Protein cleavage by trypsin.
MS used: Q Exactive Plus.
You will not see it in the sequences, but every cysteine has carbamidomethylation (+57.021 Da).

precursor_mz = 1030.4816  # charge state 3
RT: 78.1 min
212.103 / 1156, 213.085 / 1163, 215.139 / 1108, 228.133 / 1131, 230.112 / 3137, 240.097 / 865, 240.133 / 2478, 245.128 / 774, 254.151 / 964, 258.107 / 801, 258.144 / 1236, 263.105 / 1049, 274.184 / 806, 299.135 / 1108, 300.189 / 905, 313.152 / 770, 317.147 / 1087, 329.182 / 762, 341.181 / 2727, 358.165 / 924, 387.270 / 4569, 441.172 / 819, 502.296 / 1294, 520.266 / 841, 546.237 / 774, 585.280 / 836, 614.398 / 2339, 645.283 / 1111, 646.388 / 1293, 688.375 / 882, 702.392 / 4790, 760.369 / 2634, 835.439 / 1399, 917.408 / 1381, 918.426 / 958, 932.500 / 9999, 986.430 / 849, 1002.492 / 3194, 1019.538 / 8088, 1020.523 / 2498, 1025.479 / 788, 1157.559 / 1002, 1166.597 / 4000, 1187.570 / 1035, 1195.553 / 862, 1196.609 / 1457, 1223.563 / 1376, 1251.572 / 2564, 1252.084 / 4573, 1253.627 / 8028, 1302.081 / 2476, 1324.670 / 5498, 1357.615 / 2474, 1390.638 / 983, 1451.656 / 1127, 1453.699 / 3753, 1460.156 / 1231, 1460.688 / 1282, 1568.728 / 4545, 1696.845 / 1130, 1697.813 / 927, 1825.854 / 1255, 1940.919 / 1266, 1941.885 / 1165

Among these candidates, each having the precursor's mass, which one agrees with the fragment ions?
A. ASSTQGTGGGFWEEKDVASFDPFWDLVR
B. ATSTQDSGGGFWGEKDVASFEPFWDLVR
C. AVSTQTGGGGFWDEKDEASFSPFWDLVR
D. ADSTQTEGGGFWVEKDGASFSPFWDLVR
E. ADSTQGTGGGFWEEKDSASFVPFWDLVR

C. b and y ions that find a matching peak: 6 for A, 6 for B, 19 for C, 10 for D and 6 for E.

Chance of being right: 0.99
Ions assigned:
212.103,internal TQ-H2O
230.112,internal TQ
240.133,b(3)-H2O+
245.128,internal PF
258.144,b(3)+
274.184,y(2)+
299.135,internal STQ-H2O
317.147,internal STQ
341.181,b(4)-H2O+
387.270,y(3)+
502.296,y(4)+
688.375,y(5)+
835.439,y(6)+
932.500,y(7)+
1002.492,y(8)-NH3+
1019.538,y(8)+
1166.597,y(9)+
1251.572,y(22)++
1252.084,y(22)++ isotope
1253.627,y(10)+
1302.081,y(23)++
1324.670,y(11)+
1357.615,y(24)-NH3++
1451.656,y(26)-NH3++
1453.699,y(12)+
1460.156,y(26)++
1568.728,y(13)+
1696.845,y(14)+
1825.854,y(15)+
1940.919,y(16)+